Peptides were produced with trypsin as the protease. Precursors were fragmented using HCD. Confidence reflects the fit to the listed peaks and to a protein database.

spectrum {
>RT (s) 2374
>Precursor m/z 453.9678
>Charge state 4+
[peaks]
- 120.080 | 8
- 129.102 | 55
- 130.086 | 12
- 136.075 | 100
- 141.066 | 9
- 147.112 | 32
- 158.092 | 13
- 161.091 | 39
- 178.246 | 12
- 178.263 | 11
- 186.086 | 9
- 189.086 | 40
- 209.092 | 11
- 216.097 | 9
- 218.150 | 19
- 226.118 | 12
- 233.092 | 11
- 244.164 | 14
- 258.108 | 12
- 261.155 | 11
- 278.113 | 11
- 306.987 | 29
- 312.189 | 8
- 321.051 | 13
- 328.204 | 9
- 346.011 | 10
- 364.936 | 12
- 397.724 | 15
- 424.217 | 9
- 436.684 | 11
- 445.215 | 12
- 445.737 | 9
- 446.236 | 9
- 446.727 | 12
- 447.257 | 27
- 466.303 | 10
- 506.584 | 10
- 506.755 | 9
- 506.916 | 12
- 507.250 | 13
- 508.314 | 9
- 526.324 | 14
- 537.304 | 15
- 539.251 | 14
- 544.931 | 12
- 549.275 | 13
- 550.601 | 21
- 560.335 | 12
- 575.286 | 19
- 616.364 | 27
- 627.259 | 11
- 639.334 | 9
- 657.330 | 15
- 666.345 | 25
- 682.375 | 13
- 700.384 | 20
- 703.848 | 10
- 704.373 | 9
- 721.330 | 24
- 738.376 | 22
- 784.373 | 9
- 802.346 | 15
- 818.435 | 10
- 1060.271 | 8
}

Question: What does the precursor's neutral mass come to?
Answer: By the relation M = (m/z − 1.00728) × 4, M is 1811.842 Da.

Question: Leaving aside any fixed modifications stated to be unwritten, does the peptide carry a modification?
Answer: No, none to report.

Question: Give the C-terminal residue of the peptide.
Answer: K (lysine).

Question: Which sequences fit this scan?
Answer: YNEEKHGHEELTQAK 99%

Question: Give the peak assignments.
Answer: 129.102 y1-H2O, 130.086 y1-NH3, 136.075 imm. Y, 147.112 y1, 218.150 y2, 278.113 b2, 447.257 y4, 506.755 y9^2, 550.601 y14^3, 560.335 y5, 575.286 y10^2, 627.259 b10^2, 639.334 y11^2, 703.848 y12^2, 818.435 y7

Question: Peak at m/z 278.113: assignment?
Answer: Ion: b2. m/z: 278.113. Corresponds to the first 2 residues (YN), charge 1+.

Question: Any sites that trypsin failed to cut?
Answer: The peptide has 1, after K5.

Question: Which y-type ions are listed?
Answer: y1, y2, y4, y5, y7, y9, y10, y11, y12 and y14.